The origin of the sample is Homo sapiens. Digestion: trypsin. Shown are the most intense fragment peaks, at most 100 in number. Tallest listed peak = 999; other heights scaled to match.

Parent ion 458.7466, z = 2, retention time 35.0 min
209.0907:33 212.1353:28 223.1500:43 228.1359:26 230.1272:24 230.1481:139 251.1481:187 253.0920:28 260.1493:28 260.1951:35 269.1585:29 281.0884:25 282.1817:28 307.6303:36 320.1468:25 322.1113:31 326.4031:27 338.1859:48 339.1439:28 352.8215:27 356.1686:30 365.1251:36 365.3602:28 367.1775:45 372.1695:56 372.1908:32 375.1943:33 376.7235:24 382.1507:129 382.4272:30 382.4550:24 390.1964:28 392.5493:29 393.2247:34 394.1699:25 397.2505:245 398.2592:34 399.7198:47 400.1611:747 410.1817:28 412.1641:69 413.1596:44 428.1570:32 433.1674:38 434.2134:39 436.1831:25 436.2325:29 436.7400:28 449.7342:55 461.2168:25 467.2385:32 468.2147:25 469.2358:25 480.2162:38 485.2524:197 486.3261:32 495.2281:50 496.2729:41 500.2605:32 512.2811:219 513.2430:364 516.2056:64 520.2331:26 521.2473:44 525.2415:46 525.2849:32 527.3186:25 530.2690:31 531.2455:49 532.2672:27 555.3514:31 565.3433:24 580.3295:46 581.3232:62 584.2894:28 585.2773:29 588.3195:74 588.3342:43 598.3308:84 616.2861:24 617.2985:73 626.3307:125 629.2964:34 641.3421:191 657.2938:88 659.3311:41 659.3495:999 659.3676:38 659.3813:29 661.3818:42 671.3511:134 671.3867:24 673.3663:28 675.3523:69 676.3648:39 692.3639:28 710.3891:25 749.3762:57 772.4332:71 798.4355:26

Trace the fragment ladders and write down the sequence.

The precursor has m/z 458.7466 and charge 2+, which gives a neutral mass of 915.479 Da.

y ladder, read from the C-terminal end, beginning with water plus a proton (19.018):
y2 260.1951: +241.1773 = tentatively K + L/I, order unknown
y3 397.2505: +137.0554 = H
y4 512.2811: +115.0306 = D
y5 659.3495: +147.0684 = F
y6 772.4332: +113.0837 = L/I
Beyond the last y ion, up to the whole peptide (MH+): 144.05 = S with the terminal +57.02

b ladder (N-terminus first), start = proton (1.007):
b? 520.2331: +519.2258 = a gap, left open
b? 657.2938: +137.0607 = H
Interval from the last b ion to the full peptide (MH+ less H2O): 241.18 = tentatively K + L/I, order unknown

From these steps alone: [Carbamidomethyl]-SLFDH<gap 241.1773>. L is written for L/I.

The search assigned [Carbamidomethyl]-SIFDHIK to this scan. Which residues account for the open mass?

- IK: calculated 241.179, observed 241.1773
The peptide's calculated mass is 915.481 Da.

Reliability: fairly high, 85%
Annotation: a2+ at 230.1481; y2+ at 260.1951; b5-H2O++ at 320.1468; y3+ at 397.2505; internal-FDH at 400.1611; parent-H2O++ at 449.7342; y4+ at 512.2811; internal-IFDH at 513.2430; b4+ at 520.2331; a5+ at 629.2964; y5-H2O+ at 641.3421; b5+ at 657.2938; y5+ at 659.3495; y6+ at 772.4332